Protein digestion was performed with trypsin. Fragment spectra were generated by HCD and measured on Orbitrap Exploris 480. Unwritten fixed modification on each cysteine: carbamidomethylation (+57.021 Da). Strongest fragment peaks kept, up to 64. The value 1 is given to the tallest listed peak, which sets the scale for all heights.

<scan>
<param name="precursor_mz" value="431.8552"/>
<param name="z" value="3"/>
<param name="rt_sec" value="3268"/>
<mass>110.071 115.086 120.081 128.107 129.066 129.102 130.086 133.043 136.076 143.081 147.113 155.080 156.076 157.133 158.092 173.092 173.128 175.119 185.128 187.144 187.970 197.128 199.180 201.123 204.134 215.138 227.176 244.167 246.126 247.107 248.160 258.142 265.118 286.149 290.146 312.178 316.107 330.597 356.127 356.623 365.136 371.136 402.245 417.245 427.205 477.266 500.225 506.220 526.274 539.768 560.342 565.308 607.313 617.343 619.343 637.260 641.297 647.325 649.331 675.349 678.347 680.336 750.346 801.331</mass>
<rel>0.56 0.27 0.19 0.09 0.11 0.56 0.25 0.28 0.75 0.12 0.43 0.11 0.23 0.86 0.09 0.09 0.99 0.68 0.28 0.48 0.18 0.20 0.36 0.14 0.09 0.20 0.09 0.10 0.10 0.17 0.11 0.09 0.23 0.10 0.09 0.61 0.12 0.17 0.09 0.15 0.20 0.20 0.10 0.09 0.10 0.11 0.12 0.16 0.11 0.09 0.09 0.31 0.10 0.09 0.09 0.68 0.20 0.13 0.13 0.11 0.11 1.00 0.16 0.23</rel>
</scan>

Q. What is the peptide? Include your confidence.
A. SIEYCDVDHR
Estimated confidence: confident, 99%

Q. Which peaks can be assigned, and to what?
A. 110.071 -> imm H, 133.043 -> imm C(cam), 136.076 -> imm Y, 158.092 -> y(1)-NH3, 173.128 -> a(2), 175.119 -> y(1), 201.123 -> b(2), 312.178 -> y(2), 427.205 -> y(3), 526.274 -> y(4), 641.297 -> y(5), 801.331 -> y(6)